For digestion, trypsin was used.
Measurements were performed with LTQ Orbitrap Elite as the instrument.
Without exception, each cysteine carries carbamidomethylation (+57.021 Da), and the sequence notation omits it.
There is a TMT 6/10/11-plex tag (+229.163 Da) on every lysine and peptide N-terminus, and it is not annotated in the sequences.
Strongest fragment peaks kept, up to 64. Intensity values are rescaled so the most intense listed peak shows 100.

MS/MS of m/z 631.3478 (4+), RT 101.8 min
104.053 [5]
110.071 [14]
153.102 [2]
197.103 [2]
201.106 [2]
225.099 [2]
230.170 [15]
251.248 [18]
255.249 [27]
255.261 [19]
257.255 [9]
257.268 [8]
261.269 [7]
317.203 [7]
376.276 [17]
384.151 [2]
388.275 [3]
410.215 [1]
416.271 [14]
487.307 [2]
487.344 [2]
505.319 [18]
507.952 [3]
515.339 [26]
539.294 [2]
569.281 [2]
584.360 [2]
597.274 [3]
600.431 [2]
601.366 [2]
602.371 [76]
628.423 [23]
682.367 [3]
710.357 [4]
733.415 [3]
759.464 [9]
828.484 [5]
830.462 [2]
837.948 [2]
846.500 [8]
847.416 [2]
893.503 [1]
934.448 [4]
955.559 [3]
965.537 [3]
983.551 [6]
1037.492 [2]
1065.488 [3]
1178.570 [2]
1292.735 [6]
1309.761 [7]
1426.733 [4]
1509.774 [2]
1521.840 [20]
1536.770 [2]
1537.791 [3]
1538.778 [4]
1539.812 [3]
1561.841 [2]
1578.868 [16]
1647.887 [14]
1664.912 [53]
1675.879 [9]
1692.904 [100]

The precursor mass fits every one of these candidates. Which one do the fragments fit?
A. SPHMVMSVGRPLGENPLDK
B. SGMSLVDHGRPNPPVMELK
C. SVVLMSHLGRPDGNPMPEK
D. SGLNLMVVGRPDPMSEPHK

Result: C, SVVLMSHLGRPDGNPMPEK. Match counts for b and y ions: 6 for A, 3 for B, 19 for C and 3 for D.

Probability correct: 0.99
Peak identities:
y1 376.276
y2 505.319
y3 602.371
y4 733.415
y5 830.462
y11 1426.733
y12 1539.812
b1 317.203
b2 416.271
b3 515.339
b4 628.423
b5 759.464
b6 846.500
b7 983.551
b10 1309.761
b12 1521.840
b12+++ 507.952
b13 1578.868
b14 1692.904
y2-H2O 487.307
y3-H2O 584.360
b6-H2O 828.484
b7-H2O 965.537
b10-NH3 1292.735
b13-NH3 1561.841
b14-NH3 1675.879
b14-H2O++ 837.948
a2 388.275
a3 487.344
a4 600.431
a7 955.559
a14 1664.912
int SH-CO 197.103
int SH 225.099
int PDGN 384.151
M immonium 104.053
H immonium 110.071
intact tag 230.170